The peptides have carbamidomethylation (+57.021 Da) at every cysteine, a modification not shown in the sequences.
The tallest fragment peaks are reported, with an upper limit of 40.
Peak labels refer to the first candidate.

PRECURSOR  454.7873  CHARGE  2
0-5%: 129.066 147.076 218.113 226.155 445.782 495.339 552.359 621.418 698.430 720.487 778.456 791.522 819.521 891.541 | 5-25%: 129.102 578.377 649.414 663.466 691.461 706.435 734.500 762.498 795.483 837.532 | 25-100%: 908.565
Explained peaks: 129.066: y2-H2O, 147.076: y2, 218.113: y3, 445.782: precursor-H2O 2+, 495.339: b4, 578.377: internal PRKPV, 649.414: internal PRKPVA, 663.466: a6, 691.461: b6, 698.430: y7, 734.500: a7, 762.498: b7, 778.456: y8-NH3, 791.522: a8, 795.483: y8, 819.521: b8, 908.565: precursor
Top hit: LPRKPVAGA (confidence 99%)
PTMs: none; Theoretical neutral mass: 907.5603 Da; Error: -0.3 ppm; Bond coverage: 6 of 8; Organism: Homo sapiens; Stretches of unproven order: R3-K4, P5-V6

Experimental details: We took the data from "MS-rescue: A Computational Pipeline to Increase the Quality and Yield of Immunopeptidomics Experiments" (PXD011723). The sample was prepared from Homo sapiens. Was there a digestion step? No, the peptides were measured without protease treatment. Recorded on Orbitrap Fusion Lumos.